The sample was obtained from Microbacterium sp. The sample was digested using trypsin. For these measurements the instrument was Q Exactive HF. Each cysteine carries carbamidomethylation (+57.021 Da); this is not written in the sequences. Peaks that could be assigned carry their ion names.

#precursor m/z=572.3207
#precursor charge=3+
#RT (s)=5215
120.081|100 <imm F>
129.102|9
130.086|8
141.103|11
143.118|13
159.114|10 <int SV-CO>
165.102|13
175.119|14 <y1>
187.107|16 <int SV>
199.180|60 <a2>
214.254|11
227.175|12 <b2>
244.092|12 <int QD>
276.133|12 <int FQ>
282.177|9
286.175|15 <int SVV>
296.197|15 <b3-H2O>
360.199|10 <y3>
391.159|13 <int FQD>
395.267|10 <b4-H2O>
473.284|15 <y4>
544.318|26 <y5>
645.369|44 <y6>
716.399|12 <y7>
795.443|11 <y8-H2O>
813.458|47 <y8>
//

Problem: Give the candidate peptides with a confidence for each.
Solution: ILSVVFQDPATALNAR
Probability correct: 99%